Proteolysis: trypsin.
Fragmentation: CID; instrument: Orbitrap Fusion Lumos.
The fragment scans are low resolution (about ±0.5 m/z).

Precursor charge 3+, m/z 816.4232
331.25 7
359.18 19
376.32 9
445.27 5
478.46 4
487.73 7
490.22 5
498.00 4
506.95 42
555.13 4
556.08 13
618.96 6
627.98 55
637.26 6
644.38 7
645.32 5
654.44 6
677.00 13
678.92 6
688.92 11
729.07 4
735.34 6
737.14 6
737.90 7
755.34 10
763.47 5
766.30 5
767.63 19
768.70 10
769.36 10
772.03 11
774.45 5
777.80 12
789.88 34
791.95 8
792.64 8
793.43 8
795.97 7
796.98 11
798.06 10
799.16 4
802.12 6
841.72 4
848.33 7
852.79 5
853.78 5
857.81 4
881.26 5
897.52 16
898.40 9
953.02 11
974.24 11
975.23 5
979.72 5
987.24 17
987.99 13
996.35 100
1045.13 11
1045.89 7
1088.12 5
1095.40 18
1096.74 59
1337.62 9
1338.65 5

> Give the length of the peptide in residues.
Number of residues: 18.

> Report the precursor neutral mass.
2446.248 Da, which is the difference m/z − 1.00728 multiplied by 3.

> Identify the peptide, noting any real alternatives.
[+229.1629]-EPVVTPQDLEGPGRAES[+79.9663]K[+229.1629] (very strong)

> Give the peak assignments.
a1 (331.25), b1 (359.18), y1 (376.32), y2-H3PO4 (445.27), y8-H3PO4 2+ (506.95), b3 (555.13), y8 2+ (556.08), y10-H3PO4 2+ (627.98), b4 (654.44), y10 2+ (677.00), b11-H2O 2+ (688.92), b5 (755.34), y12-NH3 2+ or y12-H2O 2+ (789.88), y14-H3PO4 2+ (848.33), y14 2+ (897.52), b16 2+ (953.02), y16 2+ (996.35), y17 2+ (1045.13), b8 (1095.40), b10 (1337.62), b10 13C (1338.65)

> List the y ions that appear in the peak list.
y1, y8, y10, y14, y16 and y17.

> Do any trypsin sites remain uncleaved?
1 missed: after R14.

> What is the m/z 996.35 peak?
Ion y16 2+ is the peak at m/z 996.35: the last 16 residues (VVTPQDLEGPGRAESK), charge 2+.

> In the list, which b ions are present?
b1, b3, b4, b5, b8, b10 and b16.